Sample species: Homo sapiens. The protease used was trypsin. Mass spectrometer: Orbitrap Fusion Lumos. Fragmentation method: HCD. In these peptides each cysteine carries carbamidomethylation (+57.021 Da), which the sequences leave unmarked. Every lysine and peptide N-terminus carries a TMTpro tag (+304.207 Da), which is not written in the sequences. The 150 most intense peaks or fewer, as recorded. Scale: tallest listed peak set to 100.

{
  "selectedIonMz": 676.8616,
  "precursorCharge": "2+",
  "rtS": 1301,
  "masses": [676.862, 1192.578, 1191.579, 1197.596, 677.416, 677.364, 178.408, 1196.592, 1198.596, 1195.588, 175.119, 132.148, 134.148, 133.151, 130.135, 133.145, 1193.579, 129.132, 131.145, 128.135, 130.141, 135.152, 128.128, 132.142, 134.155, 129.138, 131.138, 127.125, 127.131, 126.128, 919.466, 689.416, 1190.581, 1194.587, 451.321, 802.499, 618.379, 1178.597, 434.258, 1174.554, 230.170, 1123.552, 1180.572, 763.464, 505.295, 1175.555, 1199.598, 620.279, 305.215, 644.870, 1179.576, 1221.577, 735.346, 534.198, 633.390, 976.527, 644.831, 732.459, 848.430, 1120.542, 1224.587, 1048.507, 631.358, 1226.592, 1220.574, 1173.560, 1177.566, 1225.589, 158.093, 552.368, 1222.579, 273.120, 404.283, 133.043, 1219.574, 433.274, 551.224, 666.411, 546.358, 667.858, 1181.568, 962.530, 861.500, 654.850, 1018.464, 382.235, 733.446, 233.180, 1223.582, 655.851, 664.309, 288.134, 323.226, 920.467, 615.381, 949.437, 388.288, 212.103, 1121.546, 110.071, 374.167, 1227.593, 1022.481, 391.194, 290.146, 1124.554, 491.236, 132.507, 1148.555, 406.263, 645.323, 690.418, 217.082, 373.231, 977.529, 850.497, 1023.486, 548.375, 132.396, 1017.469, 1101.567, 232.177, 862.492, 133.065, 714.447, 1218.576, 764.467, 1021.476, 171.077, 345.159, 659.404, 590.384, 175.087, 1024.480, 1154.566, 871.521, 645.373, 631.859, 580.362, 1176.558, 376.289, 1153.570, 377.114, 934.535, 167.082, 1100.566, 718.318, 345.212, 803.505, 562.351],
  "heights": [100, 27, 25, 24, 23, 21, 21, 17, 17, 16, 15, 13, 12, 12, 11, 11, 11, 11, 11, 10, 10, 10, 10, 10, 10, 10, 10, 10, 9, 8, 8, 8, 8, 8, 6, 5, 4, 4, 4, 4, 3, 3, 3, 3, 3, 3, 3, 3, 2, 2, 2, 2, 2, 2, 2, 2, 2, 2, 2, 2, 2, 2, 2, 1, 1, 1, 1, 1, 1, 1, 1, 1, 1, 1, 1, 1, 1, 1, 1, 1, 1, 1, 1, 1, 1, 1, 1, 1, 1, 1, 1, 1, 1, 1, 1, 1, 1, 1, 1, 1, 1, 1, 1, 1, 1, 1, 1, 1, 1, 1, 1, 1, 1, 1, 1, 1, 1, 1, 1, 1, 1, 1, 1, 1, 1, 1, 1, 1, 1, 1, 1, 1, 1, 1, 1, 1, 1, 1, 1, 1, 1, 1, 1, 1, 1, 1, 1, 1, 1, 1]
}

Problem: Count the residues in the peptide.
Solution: Length: 9 residues.

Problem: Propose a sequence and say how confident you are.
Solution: EALALCTDR [high]

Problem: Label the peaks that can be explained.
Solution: [(175.12, "y1"), (290.15, "y2"), (391.19, "y3"), (551.22, "y4"), (664.31, "y5"), (735.35, "y6"), (848.43, "y7"), (919.47, "y8"), (434.26, "b1"), (505.30, "b2"), (618.38, "b3"), (689.42, "b4"), (802.50, "b5"), (962.53, "b6"), (1178.60, "b8"), (158.09, "y1-NH3"), (273.12, "y2-NH3"), (374.17, "y3-NH3"), (534.20, "y4-NH3"), (718.32, "y6-NH3"), (406.26, "a1"), (590.38, "a3"), (934.54, "a6"), (667.86, "precursor-H2O++"), (676.86, "precursor++"), (345.16, "int ALC"), (377.11, "int CTD"), (133.04, "imm. C(cam)"), (305.22, "whole tag"), (126.13, "reporter ion"), (127.13, "reporter ion"), (127.13, "reporter ion"), (128.13, "reporter ion"), (128.14, "reporter ion"), (129.13, "reporter ion"), (129.14, "reporter ion"), (130.14, "reporter ion"), (130.14, "reporter ion"), (131.14, "reporter ion"), (131.15, "reporter ion"), (132.14, "reporter ion"), (132.15, "reporter ion"), (133.15, "reporter ion"), (133.15, "reporter ion"), (134.15, "reporter ion"), (134.16, "reporter ion"), (135.15, "reporter ion"), (677.36, "precursor++ isotope"), (690.42, "b4 isotope"), (803.51, "b5 isotope"), (920.47, "y8 isotope")]

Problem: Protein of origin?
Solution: Triacylglycerol hydrolase DDHD2 (DDHD2, O94830), residues 414 to 422.

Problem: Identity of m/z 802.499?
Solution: Assignment for m/z 802.499: b5, i.e. the first 5 residues (EALAL), charge 1+.